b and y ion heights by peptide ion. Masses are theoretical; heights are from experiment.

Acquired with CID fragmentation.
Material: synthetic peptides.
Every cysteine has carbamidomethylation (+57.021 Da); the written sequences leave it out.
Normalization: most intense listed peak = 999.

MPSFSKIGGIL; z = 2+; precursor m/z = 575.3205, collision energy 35
229.101	60	b2
245.186	10	y2
316.133	40	b3
417.758	20	y8(2+)
453.231	20	b9(2+)
461.274	20	y9(2+)
463.201	30	b4
472.313	30	y5
509.773	999	b10(2+)
550.233	20	b5
600.408	40	y6
678.328	30	b6
687.440	220	y7
791.412	40	b7
834.508	110	y8
848.433	10	b8
905.455	40	b9
921.540	230	y9
1018.593	180	y10

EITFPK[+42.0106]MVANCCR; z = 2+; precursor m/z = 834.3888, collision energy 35
335.150	30	y2
344.182	20	b3
445.228	40	b7(2+)
455.688	40	y7(2+)
491.250	40	b4
495.180	100	y3
540.741	30	y8(2+)
587.302	20	b10(2+)
588.303	30	b5
589.267	719	y9(2+)
609.223	260	y4
662.802	400	y10(2+)
680.260	400	y5
713.325	260	y11(2+)
747.333	10	b12(2+)
758.408	40	b6
769.867	30	y12(2+)
779.329	170	y6
889.449	30	b7
910.369	170	y7
988.517	100	b8
1059.554	80	b9
1080.475	40	y8
1173.597	50	b10
1177.527	999	y9
1324.596	100	y10
1333.628	20	b11
1425.644	20	y11
1493.659	20	b12

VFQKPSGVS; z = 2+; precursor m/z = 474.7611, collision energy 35
247.144	430	b2
351.693	90	y7(2+)
372.706	20	b7(2+)
375.203	230	b3
422.240	420	b8(2+)
425.227	250	y8(2+)
446.225	150	y5
503.298	50	b4
574.320	370	y6
687.382	20	b6
702.378	999	y7
744.404	60	b7
843.472	280	b8
849.446	50	y8

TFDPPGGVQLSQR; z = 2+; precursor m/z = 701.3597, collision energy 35
364.150	30	b3
390.210	20	y3
471.262	20	y9(2+)
503.294	10	y4
519.788	999	y10(2+)
577.302	290	y11(2+)
631.352	30	y5
771.367	20	b8
844.464	10	y8
941.516	50	y9
1012.510	20	b10
1038.569	80	y10
1153.596	40	y11